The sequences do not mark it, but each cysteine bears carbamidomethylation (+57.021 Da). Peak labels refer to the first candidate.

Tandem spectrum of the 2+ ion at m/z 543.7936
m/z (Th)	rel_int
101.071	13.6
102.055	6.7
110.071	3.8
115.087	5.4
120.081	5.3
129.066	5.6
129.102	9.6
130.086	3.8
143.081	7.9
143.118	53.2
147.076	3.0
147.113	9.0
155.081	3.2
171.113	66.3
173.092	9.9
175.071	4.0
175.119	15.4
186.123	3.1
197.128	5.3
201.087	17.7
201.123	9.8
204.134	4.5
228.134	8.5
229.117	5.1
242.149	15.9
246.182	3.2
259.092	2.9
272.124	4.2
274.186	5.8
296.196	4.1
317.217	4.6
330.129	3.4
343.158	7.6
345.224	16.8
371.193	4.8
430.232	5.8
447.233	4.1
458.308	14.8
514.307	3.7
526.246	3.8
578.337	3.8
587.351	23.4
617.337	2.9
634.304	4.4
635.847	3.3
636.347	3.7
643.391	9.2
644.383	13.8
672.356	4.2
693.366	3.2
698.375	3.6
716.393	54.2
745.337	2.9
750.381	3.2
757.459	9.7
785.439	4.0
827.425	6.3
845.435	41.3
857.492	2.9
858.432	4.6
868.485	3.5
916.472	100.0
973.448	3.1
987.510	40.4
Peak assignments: imm. E = 102.06; internal AA-CO = 115.09; internal AA = 143.08; a2 = 143.12; b2 = 171.11; internal AE-CO = 173.09; y1 = 175.12; internal AE = 201.09; b3 = 242.15; internal EE = 259.09; internal AAE = 272.12; y2 = 274.19; internal AEE = 330.13; y3 = 345.22; b4 = 371.19; y4 = 458.31; y5 = 587.35; y6-H2O = 698.38; y6 = 716.39; y7-H2O = 827.43; y7 = 845.44; y8 = 916.47; y9 = 987.51
Best hit: VAAEEEIAVR
Confidence: confident, 99%
Other possibilities: -
Modifications: none
Elemental formula: C46H79N13O17
Calculated monoisotopic mass: 1085.5717 Da
Error: +0.9 ppm
Share of listed intensity explained: 71%
Stretches of unproven order: none

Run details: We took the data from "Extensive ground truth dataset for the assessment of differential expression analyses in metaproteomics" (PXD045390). Proteolytic enzyme: trypsin. The spectra come from Orbitrap Exploris 480, and fragmentation was by HCD.